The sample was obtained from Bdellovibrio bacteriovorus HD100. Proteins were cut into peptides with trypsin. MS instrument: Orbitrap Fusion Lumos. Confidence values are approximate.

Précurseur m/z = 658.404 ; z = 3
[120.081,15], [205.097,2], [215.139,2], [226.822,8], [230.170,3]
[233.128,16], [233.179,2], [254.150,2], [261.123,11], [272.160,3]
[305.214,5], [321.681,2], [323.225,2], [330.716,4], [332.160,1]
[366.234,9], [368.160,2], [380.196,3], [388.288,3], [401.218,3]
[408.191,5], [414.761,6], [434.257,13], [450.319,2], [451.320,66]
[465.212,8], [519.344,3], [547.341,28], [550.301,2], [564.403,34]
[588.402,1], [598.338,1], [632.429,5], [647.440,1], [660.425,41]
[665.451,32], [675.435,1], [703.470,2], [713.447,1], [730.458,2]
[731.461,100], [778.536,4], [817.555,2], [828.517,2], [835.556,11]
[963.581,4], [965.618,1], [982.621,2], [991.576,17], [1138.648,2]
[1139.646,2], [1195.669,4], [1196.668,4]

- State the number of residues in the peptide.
  12 amino acid residues.

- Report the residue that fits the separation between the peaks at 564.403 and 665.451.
  The separation is 101.048, consistent with threonine (T) at residue mass 101.048.

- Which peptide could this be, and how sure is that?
  (+304.21)-ELIAPYFGLTLK(+304.21) (99%)

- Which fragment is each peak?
  731.46: b(4)+; 451.32: y(1)+; 660.43: b(3)+; 564.40: y(2)+; 665.45: y(3)+; 547.34: b(2)+; 991.58: b(6)+; 233.13: int(PY-CO); 120.08: immonium F; 434.26: b(1)+; 261.12: int(PY); 835.56: y(5)+; 465.21: int(PYFG); 305.21: cleaved tag; 408.19: int(PYF); 632.43: a(3)+; 1196.67: b(8)+ isotope; 778.54: y(4)+; 963.58: a(6)+; 1195.67: b(8)+; 272.16: int(GLT); 519.34: a(2)+; 982.62: y(6)+; 215.14: int(LT); 254.15: int(GLT-H2O); 703.47: a(4)+; 205.10: int(FG); 828.52: b(5)+; 1139.65: b(7)+ isotope; 1138.65: b(7)+; 368.16: int(YFG); 713.45: b(4)-H2O+; 647.44: y(3)-H2O+; 332.16: int(APY)

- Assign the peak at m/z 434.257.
  For m/z 434.257, the assignment is b(1)+: the first residue (E), charge 1+.

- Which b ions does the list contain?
  b1, b2, b3, b4, b5, b6, b7 and b8.

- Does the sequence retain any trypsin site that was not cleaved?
  No, none.